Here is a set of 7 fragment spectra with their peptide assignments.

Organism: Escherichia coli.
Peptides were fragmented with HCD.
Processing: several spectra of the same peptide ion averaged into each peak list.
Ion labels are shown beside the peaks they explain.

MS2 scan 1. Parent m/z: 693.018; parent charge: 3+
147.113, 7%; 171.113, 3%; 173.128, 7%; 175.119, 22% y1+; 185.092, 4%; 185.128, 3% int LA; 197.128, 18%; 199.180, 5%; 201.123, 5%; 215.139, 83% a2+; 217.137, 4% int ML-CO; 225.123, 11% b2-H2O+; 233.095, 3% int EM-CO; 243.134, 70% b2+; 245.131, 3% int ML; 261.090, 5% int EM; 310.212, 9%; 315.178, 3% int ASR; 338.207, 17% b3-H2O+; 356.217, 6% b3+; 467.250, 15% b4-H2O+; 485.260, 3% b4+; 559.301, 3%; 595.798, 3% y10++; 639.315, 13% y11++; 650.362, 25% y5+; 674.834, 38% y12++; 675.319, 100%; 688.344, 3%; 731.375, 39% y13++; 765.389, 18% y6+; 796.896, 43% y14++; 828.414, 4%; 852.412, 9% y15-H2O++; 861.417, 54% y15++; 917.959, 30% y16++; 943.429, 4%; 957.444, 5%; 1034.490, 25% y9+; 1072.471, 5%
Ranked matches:
1. ELIEMLASRPGDDYQLAR [0.99]
Formula: C89H145N25O30S | Bond coverage: 11 of 17

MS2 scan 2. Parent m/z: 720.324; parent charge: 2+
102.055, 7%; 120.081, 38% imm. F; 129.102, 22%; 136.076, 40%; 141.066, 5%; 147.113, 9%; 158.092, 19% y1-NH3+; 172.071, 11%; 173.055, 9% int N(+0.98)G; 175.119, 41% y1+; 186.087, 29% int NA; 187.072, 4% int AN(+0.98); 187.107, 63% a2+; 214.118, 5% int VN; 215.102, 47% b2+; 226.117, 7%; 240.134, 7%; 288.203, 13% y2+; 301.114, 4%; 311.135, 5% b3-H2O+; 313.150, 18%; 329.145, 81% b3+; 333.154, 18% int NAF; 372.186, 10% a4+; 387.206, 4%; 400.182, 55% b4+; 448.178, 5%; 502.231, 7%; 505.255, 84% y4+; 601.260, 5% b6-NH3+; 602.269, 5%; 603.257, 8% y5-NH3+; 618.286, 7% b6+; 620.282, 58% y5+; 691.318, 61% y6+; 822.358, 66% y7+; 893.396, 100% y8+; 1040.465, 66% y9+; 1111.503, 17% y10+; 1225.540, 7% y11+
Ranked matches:
1. DVNAFAMAN(+0.98)GC(+57.02)IR [0.99]
Formula: C59H94N18O20S2 | Bond coverage: 10 of 12

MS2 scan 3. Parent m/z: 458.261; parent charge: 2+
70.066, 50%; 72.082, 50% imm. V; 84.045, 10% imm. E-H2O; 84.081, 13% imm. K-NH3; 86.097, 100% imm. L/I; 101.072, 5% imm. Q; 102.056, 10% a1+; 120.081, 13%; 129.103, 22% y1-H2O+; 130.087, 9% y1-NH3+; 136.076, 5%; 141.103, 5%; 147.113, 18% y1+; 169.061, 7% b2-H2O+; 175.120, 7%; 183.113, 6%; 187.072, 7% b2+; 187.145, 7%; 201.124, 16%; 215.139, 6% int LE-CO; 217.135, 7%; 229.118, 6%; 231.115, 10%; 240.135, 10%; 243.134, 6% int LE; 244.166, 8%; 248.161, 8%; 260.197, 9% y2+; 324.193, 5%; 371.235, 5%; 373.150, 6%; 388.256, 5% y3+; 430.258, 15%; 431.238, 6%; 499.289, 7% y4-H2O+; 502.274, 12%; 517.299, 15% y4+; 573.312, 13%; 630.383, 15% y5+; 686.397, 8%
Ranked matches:
1. EGVLEQLK [0.99]
Formula: C40H70N10O14 | Bond coverage: 6 of 7

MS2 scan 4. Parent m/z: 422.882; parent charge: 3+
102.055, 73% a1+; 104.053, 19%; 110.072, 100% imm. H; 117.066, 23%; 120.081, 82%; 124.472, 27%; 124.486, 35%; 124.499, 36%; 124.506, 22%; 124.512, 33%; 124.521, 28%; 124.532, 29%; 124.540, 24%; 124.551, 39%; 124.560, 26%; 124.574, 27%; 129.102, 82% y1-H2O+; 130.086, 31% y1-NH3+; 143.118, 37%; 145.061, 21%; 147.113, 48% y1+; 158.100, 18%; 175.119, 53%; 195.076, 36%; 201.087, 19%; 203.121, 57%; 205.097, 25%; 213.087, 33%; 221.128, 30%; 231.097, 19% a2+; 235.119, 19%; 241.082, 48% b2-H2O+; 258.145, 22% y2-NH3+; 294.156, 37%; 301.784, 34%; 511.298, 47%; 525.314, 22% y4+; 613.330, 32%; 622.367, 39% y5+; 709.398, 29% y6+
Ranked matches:
1. EEEAVSPHLQK [0.90]
Formula: C54H87N15O20 | Bond coverage: 4 of 10

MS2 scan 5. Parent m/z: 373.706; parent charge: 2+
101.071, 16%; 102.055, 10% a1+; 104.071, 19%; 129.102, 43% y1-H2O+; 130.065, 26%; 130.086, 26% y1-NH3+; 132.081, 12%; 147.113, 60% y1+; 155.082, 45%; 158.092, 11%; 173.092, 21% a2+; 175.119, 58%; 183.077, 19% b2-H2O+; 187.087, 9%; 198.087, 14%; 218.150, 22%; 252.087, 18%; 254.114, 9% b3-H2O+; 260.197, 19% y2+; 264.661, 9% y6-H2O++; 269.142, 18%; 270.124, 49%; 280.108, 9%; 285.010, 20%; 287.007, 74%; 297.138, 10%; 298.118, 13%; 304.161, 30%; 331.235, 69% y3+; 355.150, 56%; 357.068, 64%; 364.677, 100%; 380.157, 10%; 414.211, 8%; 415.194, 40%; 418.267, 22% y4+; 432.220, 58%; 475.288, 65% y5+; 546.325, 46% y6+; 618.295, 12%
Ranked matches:
1. EAAGSALK [0.99]
Formula: C31H55N9O12 | Bond coverage: 6 of 7

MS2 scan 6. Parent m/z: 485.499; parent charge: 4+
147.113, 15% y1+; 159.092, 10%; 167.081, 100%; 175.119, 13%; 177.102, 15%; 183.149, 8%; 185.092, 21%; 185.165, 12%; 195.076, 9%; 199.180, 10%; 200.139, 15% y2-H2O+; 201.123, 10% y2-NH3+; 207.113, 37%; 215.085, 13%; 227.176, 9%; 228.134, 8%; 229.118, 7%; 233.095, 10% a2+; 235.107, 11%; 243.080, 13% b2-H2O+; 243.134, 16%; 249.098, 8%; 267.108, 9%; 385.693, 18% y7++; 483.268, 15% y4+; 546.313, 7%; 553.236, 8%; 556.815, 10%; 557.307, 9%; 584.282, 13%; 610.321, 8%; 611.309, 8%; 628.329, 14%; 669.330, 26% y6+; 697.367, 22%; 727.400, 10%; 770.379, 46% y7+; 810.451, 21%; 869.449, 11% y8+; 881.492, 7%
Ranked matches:
1. EMGFEHLLLVTGEHQAK [0.90]
Formula: C86H135N23O26S | Bond coverage: 5 of 16

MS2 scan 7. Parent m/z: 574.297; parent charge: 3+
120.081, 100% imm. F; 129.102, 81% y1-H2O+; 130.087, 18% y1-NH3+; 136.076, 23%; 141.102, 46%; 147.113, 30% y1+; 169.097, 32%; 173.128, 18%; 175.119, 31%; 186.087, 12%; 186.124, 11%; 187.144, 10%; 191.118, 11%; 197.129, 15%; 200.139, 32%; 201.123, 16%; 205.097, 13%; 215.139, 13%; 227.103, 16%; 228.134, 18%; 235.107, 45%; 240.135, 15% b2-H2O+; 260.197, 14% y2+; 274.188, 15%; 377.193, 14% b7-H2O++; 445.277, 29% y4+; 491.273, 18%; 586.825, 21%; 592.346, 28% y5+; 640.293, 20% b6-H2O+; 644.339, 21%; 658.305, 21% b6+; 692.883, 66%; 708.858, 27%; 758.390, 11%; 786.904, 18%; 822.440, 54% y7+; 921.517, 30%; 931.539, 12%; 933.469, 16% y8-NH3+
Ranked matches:
1. EKAEAELQETFGQLK [0.90]
Formula: C75H121N19O27 | Bond coverage: 6 of 14